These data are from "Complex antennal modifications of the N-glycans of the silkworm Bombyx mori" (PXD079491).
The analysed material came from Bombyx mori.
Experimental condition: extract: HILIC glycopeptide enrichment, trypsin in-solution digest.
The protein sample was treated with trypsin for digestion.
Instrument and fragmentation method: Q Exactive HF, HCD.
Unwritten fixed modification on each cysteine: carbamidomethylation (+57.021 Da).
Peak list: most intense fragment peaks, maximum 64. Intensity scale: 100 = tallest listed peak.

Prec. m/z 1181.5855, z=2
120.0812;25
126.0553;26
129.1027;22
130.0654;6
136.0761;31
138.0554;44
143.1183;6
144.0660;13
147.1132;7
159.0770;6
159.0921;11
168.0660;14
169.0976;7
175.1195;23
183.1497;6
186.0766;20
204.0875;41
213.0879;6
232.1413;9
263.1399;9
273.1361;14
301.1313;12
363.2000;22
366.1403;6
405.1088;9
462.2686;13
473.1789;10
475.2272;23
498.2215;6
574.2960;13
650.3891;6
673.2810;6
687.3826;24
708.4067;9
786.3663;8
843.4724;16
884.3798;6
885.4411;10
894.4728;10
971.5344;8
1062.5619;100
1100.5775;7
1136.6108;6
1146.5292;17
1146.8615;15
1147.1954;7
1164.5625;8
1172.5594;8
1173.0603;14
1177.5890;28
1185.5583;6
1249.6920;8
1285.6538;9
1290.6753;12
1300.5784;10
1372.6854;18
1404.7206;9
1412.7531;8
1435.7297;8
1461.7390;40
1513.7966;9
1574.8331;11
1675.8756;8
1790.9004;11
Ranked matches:
  NWGDVDTLGNLDPAGEFVVSTR 99%
Modifications: none
Elemental formula: C103H156N28O36
Theoretical neutral mass: 2361.1237 Da
Stretches of unproven order: N1-W2, G3-D4, P13-A14, G15-E16, F17-V18, S20-T21
Peak identities: Imm-F at 120.0812, Imm-W at 159.0921, PA internal at 169.0976, y1 at 175.1195, DP internal at 213.0879, a2 at 273.1361, b2 at 301.1313, y3 at 363.2000, y4 at 462.2686, b4 at 473.1789, y6 at 708.4067, b8-NH3 at 884.3798, y8 at 894.4728, y10 at 1062.5619, precursor-H2O++ at 1172.5594, precursor-NH3++ at 1173.0603, y11 at 1177.5890, b11 at 1185.5583, y12 at 1290.6753, b12 at 1300.5784, y13 at 1404.7206, y14 at 1461.7390, y15 at 1574.8331, y16 at 1675.8756, y17 at 1790.9004